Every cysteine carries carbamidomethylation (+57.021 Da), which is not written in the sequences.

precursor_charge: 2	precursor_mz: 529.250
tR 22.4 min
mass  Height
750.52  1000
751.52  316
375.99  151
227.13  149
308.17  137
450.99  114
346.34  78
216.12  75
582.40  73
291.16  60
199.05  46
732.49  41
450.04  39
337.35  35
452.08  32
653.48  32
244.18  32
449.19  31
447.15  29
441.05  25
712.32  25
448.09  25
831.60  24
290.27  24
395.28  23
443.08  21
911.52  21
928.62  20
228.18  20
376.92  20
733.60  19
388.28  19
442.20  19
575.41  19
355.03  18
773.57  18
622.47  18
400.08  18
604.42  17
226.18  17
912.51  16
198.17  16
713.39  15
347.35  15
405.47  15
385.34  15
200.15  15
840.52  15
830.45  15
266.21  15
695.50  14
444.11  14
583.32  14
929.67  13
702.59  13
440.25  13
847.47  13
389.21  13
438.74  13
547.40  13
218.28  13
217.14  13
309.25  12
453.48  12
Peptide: CM(ox)PAVHGAAK, 0.99
Mods: oxidation on M2
Chemical formula: C43H72N14O13S2
Monoisotopic mass: 1056.4845 Da
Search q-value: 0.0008
Measured neutral mass: 1056.485 Da
Residues whose order the peaks leave open: C1-M2, V5-H6, G7-A9
Marked peaks:
- 346.34: y4
- 582.40: y6
- 653.48: y7
- 750.52: y8
- 375.99: y8++
- 308.17: b2
- 712.32: b6
- 911.52: b9
- 732.49: y8-H2O
- 290.27: b2-H2O
- 291.16: b2-NH3
- 583.32: y6 isotope
- 733.60: y8-H2O isotope
- 751.52: y8 isotope

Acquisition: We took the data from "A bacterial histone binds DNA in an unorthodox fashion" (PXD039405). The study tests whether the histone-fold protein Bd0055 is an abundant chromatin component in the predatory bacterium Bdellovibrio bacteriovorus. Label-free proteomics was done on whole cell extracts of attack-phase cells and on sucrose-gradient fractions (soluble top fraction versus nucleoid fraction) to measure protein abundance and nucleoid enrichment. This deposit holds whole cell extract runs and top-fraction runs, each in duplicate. Sample details: organism: Bdellovibrio bacteriovorus; material: cells; extract: sucrose gradient top fraction (soluble cytosolic proteins); method: LTQ Orbitrap Velos, CID, 120 min stepped gradient. The sample was digested using trypsin. The fragments were produced by CID. Fragment m/z values are accurate only to about 0.5.